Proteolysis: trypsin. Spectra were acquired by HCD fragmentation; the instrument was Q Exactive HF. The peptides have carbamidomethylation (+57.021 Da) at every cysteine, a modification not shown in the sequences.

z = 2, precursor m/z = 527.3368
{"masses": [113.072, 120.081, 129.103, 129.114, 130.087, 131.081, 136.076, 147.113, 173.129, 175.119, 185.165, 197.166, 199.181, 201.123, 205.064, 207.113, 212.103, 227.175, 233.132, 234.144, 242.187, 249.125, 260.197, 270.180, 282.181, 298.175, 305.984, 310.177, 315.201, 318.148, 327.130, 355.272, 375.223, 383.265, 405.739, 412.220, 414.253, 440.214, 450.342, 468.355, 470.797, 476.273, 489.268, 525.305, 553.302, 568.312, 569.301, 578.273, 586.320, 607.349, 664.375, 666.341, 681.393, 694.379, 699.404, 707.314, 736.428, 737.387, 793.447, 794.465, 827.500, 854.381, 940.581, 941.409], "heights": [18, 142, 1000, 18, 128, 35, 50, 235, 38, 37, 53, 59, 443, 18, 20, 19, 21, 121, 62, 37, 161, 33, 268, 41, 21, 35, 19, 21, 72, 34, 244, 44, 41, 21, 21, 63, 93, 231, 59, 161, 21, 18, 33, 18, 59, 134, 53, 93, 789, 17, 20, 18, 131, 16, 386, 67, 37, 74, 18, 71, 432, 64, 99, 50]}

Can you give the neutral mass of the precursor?
Evaluating 2 × (m/z − 1.00728) gives 1052.659 Da.

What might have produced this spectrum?
ILKLPNDIK
Match confidence: 99%

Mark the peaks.
147.11 [y1], 260.20 [y2], 375.22 [y3], 489.27 [y4], 586.32 [y5], 699.40 [y6], 827.50 [y7], 414.25 [y7^2+], 940.58 [y8], 470.80 [y8^2+], 227.18 [b2], 355.27 [b3], 468.36 [b4], 129.10 [y1-H2O], 130.09 [y1-NH3], 242.19 [y2-H2O], 568.31 [y5-H2O], 681.39 [y6-H2O], 405.74 [y7-NH3^2+], 450.34 [b4-H2O], 199.18 [a2], 212.10 [int PN], 327.13 [int PND], 440.21 [int LPND]

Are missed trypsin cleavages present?
1 skipped, after K3.

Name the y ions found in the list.
y1, y2, y3, y4, y5, y6, y7 and y8.